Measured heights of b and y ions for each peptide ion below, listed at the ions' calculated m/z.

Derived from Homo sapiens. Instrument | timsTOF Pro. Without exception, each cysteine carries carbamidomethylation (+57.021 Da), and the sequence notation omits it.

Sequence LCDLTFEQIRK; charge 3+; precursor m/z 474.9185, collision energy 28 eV
[303.214,628] y_2
[389.149,166] b_3
[410.737,999] y_6^2
[416.298,386] y_3
[544.357,166] y_4
[575.317,515] y_9^2
[638.821,227] b_10^2
[673.399,409] y_5
[820.468,696] y_6
[921.515,348] y_7
[1034.599,83] y_8

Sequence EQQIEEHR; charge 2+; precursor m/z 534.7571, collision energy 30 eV
[312.178,624] y_2
[386.167,163] b_3
[441.220,707] y_3
[570.263,999] y_4
[628.294,86] b_5
[683.347,682] y_5
[811.406,590] y_6
[939.464,74] y_7

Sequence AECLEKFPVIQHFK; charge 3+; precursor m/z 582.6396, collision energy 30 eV
[294.181,487] y_2
[361.118,330] b_3
[366.173,578] b_6^2
[431.240,495] y_3
[434.756,454] y_7^2
[559.299,776] y_4
[572.337,446] y_9^2
[603.244,330] b_5
[672.383,339] y_5
[771.451,677] y_6
[773.416,999] y_12^2
[868.504,561] y_7
[878.408,429] b_7
[1015.572,305] y_8

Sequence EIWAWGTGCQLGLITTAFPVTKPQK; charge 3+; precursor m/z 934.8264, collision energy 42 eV
[372.224,479] y_3
[429.213,280] b_3
[472.782,999] y_8^2
[500.250,370] b_4
[500.319,89] y_4
[686.330,575] b_5
[797.488,260] y_7
[807.485,171] y_15^2
[844.399,192] b_7
[944.556,274] y_8
[980.040,240] y_18^2
[1015.594,68] y_9
[1030.564,725] y_19^2
[1059.075,185] y_20^2
[1116.641,75] y_10
[1152.115,506] y_21^2
[1187.633,370] y_22^2
[1189.510,75] b_10
[1217.689,75] y_11
[1280.673,164] y_23^2
[1330.773,178] y_12
[1359.615,410] b_12
[1443.857,157] y_13
[1500.878,342] y_14

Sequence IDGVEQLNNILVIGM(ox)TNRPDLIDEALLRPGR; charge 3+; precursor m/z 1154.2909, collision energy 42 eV
[329.193,555] y_3
[456.275,999] y_8^2
[626.872,353] y_11^2
[642.309,444] b_6
[711.462,474] y_6

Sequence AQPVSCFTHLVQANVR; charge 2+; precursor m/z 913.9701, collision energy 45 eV
[388.230,839] y_3
[396.224,999] b_4
[459.267,372] y_4
[483.256,234] b_5
[587.326,500] y_5
[686.394,372] y_6
[790.355,330] b_7
[799.478,372] y_7
[936.537,446] y_8
[1037.585,680] y_9
[1344.684,372] y_11
[1431.716,223] y_12